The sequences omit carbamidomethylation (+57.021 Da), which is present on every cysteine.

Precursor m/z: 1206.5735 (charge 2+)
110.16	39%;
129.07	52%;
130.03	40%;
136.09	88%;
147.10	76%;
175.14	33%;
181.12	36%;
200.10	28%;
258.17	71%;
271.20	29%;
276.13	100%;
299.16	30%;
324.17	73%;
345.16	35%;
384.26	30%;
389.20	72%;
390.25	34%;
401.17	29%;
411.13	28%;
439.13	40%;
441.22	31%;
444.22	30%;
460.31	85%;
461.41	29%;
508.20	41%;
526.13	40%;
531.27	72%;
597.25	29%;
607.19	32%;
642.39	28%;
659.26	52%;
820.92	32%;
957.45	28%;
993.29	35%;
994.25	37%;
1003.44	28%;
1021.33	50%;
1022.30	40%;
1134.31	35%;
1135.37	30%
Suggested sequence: YCDSVVCHITGYQGIQAALEK
How sure: very strong, 99%
Lower-ranked matches: none found
Mods: only the fixed ones
Molecular formula: C104H162N28O34S2
Theoretical neutral mass: 2411.1250 Da
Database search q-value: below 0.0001
Explained peaks:
* 147.10 = y1
* 276.13 = y2
* 389.20 = y3
* 460.31 = y4
* 531.27 = y5
* 659.26 = y6
* 957.45 = y9
* 324.17 = b2
* 439.13 = b3
* 526.13 = b4
* 1021.33 = b8
* 1134.31 = b9
* 820.92 = b14(2+)
* 129.07 = y1-18
* 642.39 = y6-17
* 508.20 = b4-18
* 607.19 = b5-18
* 1003.44 = b8-18
* 411.13 = a3
* 597.25 = a5
* 110.16 = Imm-H
* 461.41 = y4 13C
* 1022.30 = b8 13C
* 1135.37 = b9 13C

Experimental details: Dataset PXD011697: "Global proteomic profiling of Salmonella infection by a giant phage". The sample originates from Salmonella phage SPN3US. The study asks whether mass spectrometry can characterise the proteome of the giant Salmonella phage SPN3US during liquid infection of Salmonella Typhimurium. Cultures were infected with phage or mock-infected with buffer and sampled at several time points after infection. Whole-cell proteins were separated by SDS-PAGE and each lane was cut into slices for LC-MS/MS. The proteins underwent trypsin digestion. The measurements were made on Orbitrap Fusion Lumos. Fragment masses are of low resolution, good to about 0.5 m/z.